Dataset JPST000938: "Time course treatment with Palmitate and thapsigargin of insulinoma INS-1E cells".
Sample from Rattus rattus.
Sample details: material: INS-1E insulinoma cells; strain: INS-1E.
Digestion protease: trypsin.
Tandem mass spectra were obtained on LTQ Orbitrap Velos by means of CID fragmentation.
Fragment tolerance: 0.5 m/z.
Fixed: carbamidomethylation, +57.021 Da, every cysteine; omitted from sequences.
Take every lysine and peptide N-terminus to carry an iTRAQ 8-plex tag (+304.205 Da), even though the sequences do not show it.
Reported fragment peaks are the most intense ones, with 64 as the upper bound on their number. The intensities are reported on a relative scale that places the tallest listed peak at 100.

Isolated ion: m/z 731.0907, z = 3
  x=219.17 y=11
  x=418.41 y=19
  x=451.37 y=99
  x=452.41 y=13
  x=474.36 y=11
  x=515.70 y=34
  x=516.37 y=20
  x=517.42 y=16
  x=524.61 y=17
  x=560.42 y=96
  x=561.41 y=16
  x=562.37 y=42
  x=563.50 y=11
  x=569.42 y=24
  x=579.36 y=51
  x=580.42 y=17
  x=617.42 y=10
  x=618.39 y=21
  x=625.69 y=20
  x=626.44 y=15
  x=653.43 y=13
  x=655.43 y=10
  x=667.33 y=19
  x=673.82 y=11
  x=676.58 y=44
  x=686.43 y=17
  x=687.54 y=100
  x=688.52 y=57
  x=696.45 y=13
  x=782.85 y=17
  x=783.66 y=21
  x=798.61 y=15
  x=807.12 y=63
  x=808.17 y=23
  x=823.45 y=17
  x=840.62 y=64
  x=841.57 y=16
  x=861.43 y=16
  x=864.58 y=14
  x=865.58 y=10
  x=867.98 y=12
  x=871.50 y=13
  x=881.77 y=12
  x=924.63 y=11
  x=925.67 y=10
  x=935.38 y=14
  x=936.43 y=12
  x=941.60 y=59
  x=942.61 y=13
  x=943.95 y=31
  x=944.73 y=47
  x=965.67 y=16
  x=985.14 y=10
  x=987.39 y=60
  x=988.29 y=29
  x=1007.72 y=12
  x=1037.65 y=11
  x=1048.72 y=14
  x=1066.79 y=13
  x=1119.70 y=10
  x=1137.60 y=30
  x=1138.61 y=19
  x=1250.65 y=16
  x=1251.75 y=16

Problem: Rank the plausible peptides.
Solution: LVAEFTTALTNFQK, probability 99%

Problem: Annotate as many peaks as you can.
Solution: y1 451.37, y2 579.36, y4 840.62, y5 941.60, b1 418.41, b5 864.58, b6 965.67, b7 1066.79, b8 1137.60, b8(2+) 569.42, b9 1250.65, b10(2+) 676.58, b12(2+) 807.12, y4-NH3 823.45, y5-NH3 924.63, y6-NH3 1037.65, b8-H2O 1119.70, a3 560.42, y1 isotope 452.41, y2 isotope 580.42, y4 isotope 841.57, y5 isotope 942.61, b8 isotope 1138.61, b9 isotope 1251.75

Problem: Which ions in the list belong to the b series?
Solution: b1, b5, b6, b7, b8, b9, b10 and b12.